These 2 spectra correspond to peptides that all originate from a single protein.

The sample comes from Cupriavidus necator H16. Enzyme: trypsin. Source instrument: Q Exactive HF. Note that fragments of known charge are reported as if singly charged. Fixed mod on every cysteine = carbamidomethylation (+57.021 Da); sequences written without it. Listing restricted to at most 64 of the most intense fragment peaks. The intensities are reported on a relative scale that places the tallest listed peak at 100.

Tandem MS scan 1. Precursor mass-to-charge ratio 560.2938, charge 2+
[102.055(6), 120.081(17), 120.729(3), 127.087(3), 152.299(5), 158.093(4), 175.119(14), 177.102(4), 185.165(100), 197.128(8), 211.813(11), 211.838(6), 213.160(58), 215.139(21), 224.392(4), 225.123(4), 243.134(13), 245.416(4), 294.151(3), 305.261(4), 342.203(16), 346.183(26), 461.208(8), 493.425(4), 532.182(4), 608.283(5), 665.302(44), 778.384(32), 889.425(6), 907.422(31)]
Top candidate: VLEIGFDNGR (prob. 99%)
Assignments: y1 +R (175.119); y3 +NG (346.183); y4 +D (461.208); y5 +F (608.283); y6 +G (665.302); y7 +I (778.384); y8 +E (907.422); b2 +VL (213.160); b3 +E (342.203); y1-NH3 (158.093); y8-H2O (889.425); a2 (185.165); internal LE-CO (215.139); internal LE-H2O (225.123); internal LE (243.134); imm. E (102.055); imm. F (120.081)

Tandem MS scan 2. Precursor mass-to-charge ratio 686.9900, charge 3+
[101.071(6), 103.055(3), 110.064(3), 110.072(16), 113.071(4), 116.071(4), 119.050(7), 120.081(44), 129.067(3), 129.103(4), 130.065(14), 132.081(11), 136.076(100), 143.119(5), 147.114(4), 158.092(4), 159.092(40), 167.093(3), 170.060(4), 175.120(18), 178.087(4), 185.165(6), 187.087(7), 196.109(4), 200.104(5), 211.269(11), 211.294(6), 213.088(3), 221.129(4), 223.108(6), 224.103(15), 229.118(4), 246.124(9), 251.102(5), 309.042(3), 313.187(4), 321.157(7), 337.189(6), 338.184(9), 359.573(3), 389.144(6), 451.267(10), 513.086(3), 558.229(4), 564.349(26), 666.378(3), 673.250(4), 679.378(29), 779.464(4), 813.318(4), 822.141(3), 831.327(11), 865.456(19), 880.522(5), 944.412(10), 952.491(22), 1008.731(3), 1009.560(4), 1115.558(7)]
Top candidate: FTDGHDTGIYSWDLLYR (prob. 99%)
Assignments: y1 +R (175.120); y2 +Y (338.184); y3 +L (451.267); y4 +L (564.349); y5 +D (679.378); y6 +W (865.456); y7 +S (952.491); y8 +Y (1115.558); b5 (558.229); b6 +D (673.250); b8 +TG (831.327); b9 +I (944.412); y1-NH3 (158.092); y2-NH3 (321.157); b8-H2O (813.318); a2 (221.129); internal YS-CO (223.108); internal DL (229.118); internal YS (251.102); internal SWD (389.144); imm. H (110.072); imm. F (120.081); imm. Y (136.076); imm. W (159.092)

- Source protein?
  DUF971 domain-containing protein (H16_A0444, Q0KEH7).

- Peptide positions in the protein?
  VLEIGFDNGR (22-31), FTDGHDTGIYSWDLLYR (83-99).

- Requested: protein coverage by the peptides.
  They cover 19% of the protein, 27 of its 140 residues.